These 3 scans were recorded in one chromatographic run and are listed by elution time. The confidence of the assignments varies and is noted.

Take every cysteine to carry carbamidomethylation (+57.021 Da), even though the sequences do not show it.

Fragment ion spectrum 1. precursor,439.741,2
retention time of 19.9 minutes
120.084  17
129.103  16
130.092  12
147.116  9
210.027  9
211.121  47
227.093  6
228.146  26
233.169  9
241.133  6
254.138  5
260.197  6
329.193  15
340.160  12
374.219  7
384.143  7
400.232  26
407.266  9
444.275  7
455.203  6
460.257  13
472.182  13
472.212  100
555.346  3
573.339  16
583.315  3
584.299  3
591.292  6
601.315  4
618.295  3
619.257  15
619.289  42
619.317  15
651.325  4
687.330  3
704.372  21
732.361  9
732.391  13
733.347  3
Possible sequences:
- AREDFIK | 0.50
Peak identities:
120.084  17 [?]
129.103  16 [y1-H2O]
130.092  12 [?]
147.116  9 [?]
210.027  9 [?]
211.121  47 [b2-NH3]
227.093  6 [?]
228.146  26 [b2]
233.169  9 [?]
241.133  6 [?]
254.138  5 [?]
260.197  6 [y2]
329.193  15 [a3]
340.160  12 [b3-NH3]
374.219  7 [?]
384.143  7 [?]
400.232  26 [?]
407.266  9 [y3]
444.275  7 [?]
455.203  6 [?]
460.257  13 [?]
472.182  13 [?]
472.212  100 [b4]
555.346  3 [?]
573.339  16 [?]
583.315  3 [?]
584.299  3 [?]
591.292  6 [a5]
601.315  4 [?]
618.295  3 [?]
619.257  15 [?]
619.289  42 [b5]
619.317  15 [?]
651.325  4 [y5]
687.330  3 [?]
704.372  21 [a6]
732.361  9 [b6]
732.391  13 [?]
733.347  3 [?]

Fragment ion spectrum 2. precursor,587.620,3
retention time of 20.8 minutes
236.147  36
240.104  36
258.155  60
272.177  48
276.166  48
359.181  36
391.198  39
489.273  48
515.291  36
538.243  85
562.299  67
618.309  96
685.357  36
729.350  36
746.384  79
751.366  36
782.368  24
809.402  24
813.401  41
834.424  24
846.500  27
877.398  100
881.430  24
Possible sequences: not identified

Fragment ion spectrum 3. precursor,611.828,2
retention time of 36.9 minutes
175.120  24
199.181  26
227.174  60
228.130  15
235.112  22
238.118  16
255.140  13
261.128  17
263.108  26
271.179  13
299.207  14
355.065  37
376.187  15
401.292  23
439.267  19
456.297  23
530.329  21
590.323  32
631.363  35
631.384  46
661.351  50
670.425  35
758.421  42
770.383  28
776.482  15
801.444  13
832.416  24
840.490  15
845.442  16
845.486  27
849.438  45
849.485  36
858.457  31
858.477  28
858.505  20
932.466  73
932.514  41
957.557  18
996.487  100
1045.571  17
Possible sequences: no peptide assigned

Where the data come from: Biological source: Mus musculus. The study asks whether trimethylamine N-oxide (TMAO), elevated when brown adipose tissue fails in heart failure, impairs cardiac mitochondria. Cardiac mitochondrial fractions from wild-type mice infused with TMAO or PBS were separated by SDS-PAGE; each lane was cut into 7 gel sections and each section digested and injected in duplicate. Cardiac mitochondrial fractions; SDS-PAGE lanes cut into 7 sections, in-gel trypsin digestion; nano-LC (ChromeXP C18 chip, trap and elute, 40 min gradient) coupled to TripleTOF 5600+ via nano-ESI, duplicate injections. Proteolysis: trypsin. Spectrometer: TripleTOF 5600.